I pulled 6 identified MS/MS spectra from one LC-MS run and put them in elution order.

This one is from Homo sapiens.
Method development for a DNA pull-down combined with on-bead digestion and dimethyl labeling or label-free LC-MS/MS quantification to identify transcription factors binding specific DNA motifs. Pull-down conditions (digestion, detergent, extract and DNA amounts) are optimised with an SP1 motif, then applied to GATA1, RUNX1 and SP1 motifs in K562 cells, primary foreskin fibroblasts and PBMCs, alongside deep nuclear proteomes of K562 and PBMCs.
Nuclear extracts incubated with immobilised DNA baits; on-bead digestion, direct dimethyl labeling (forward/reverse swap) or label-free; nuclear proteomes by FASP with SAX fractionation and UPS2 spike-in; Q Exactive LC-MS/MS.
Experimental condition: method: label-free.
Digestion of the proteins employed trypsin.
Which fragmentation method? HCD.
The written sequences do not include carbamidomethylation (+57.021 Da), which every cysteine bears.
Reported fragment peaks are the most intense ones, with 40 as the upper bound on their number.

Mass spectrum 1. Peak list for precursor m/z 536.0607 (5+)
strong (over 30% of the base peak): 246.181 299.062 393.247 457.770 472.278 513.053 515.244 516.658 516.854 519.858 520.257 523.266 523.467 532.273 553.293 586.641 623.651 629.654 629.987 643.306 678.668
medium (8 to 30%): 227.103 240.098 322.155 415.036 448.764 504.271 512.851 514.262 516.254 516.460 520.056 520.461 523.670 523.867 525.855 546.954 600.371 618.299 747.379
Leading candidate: KQEEQM[+15.9949]ETEQQNKDEGKKPEVK
Assignment confidence: probable
Explained peaks: y2 +VK at 246.181 | y4 +PE at 472.278 | y5 +K at 600.371 | y7²⁺ +GK at 393.247 | y8²⁺ +E at 457.770 | y15³⁺ at 586.641 | y16³⁺ +E at 629.654 | y17³⁺ +M[+15.9949] at 678.668 | b4 at 515.244 | b5 +Q at 643.306 | b5²⁺ at 322.155 | y8-H2O²⁺ at 448.764 | prec-CH4SO⁵⁺ at 523.266 | prec-CH4SO⁵⁺ isotope at 523.467 | prec-CH4SO⁵⁺ 2nd isotope at 523.670 | prec-CH4SO⁵⁺ 3rd isotope at 523.867 | y16³⁺ isotope at 629.987

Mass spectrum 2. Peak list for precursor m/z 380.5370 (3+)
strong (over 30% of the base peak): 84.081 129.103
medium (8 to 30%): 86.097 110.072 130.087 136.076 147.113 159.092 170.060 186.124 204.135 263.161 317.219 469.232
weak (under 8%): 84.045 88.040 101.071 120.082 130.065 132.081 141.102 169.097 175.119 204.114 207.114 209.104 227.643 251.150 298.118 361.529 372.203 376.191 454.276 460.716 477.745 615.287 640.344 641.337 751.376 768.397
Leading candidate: GKWQDAHLGK
Assignment confidence: confident
Explained peaks: y1 +K at 147.113 | y2 +G at 204.135 | y3 +L at 317.219 | y4 +H at 454.276 | y4²⁺ at 227.643 | y5²⁺ +A at 263.161 | y6 +D at 640.344 | y7 +Q at 768.397 | y8²⁺ +W at 477.745 | y9³⁺ +K at 361.529 | b2 +GK at 186.124 | b3 +W at 372.203 | b5 +QD at 615.287 | y1-H2O at 129.103 | y1-NH3 at 130.087 | y7-NH3 at 751.376 | y7-NH3²⁺ at 376.191 | y8-NH3²⁺ at 469.232 | b2-NH3 at 169.097 | internal-AH at 209.104 | internal-HL at 251.150 | imm Q-NH3 at 84.045 | imm K-NH3 at 84.081 | imm L/I at 86.097 | imm D at 88.040 | imm Q at 101.071 | imm H at 110.072 | imm W at 159.092

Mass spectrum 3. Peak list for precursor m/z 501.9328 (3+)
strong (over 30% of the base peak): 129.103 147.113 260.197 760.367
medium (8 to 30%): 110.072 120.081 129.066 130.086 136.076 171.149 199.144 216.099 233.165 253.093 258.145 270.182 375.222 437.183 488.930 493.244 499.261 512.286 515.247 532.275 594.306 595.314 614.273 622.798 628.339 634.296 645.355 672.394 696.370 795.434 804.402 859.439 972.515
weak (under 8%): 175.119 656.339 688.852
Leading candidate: KTSSQLVTM[+15.9949]HDLK
Assignment confidence: confident
Explained peaks: y1 +K at 147.113 | y2 +L at 260.197 | y3 +D at 375.222 | y4 +H at 512.286 | y6 +TM[+15.9949] at 760.367 | y7 +V at 859.439 | y8 +L at 972.515 | y10²⁺ +SQ at 594.306 | b5 at 532.275 | b6 +L at 645.355 | b11²⁺ at 622.798 | y1-H2O at 129.103 | y1-NH3 at 130.086 | y6-CH4SO at 696.370 | y7-CH4SO at 795.434 | b5-NH3 at 515.247 | b6-NH3 at 628.339 | internal-SQ at 216.099 | internal-HD at 253.093 | imm H at 110.072

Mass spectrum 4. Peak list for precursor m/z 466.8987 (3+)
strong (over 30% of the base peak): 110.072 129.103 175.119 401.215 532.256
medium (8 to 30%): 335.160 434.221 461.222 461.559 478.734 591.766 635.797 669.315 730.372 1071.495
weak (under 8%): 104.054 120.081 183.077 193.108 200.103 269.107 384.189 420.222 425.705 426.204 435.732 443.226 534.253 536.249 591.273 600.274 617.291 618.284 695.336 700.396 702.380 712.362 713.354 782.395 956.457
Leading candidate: KAQDSSLHMPER
Assignment confidence: confident
Explained peaks: y1 +R at 175.119 | y3 +PE at 401.215 | y4 +M at 532.256 | y5 +H at 669.315 | y5²⁺ at 335.160 | y6 +L at 782.395 | y8 +SS at 956.457 | y8²⁺ at 478.734 | y9 +D at 1071.495 | y9²⁺ at 536.249 | y10²⁺ +Q at 600.274 | y11²⁺ +A at 635.797 | b4 at 443.226 | b6 +SS at 617.291 | b7 +L at 730.372 | b8²⁺ +H at 434.221 | y3-NH3 at 384.189 | y10-H2O²⁺ at 591.273 | y10-NH3²⁺ at 591.766 | b4-NH3 at 426.204 | b7-H2O at 712.362 | b7-NH3 at 713.354 | b8-NH3²⁺ at 425.705 | a7 at 702.380 | prec-NH3³⁺ at 461.222 | internal-AQ at 200.103 | internal-HM at 269.107 | imm M at 104.054 | imm H at 110.072 | prec-NH3³⁺ isotope at 461.559

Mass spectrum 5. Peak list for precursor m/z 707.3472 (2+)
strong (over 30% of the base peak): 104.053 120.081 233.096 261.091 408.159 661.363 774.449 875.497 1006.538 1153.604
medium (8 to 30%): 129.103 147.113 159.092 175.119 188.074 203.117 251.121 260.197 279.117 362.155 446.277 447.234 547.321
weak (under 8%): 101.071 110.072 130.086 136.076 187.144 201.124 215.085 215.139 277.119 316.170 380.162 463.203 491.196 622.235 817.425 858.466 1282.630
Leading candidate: MEFMTINGTTLR
Assignment confidence: confident
Explained peaks: y1 +R at 175.119 | y5 at 547.321 | y6 +N at 661.363 | y7 +I at 774.449 | y8 +T at 875.497 | y9 +M at 1006.538 | y10 +F at 1153.604 | b2 +ME at 261.091 | b3 +F at 408.159 | y8-NH3 at 858.466 | b5-H2O at 622.235 | a2 at 233.096 | a3 at 380.162 | internal-TI-CO at 187.144 | internal-TI at 215.139 | internal-FM-CO at 251.121 | internal-EF at 277.119 | internal-FM at 279.117 | imm M at 104.053 | imm F at 120.081

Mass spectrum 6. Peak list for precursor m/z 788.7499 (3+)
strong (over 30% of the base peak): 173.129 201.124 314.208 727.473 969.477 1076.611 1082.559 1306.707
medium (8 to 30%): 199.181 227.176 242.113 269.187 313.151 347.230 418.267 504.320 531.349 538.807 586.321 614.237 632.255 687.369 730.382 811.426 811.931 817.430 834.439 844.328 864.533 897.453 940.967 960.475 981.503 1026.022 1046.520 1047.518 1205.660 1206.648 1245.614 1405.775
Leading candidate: SILLGSGDSEVTEPDHPVLASIK
Assignment confidence: confident
Explained peaks: y3 +SIK at 347.230 | y4 +A at 418.267 | y5 +L at 531.349 | y7 +PV at 727.473 | y8 +H at 864.533 | y10 +PD at 1076.611 | y10²⁺ at 538.807 | y11 +E at 1205.660 | y12 +T at 1306.707 | y13 +V at 1405.775 | y15²⁺ +SE at 811.426 | y17²⁺ +GD at 897.453 | y18²⁺ +S at 940.967 | y19²⁺ +G at 969.477 | y20²⁺ +L at 1026.022 | y21²⁺ +L at 1082.559 | b2 +SI at 201.124 | b3 +L at 314.208 | y19-H2O²⁺ at 960.475 | a2 at 173.129 | internal-IL-CO at 199.181 | internal-IL at 227.176 | y15²⁺ isotope at 811.931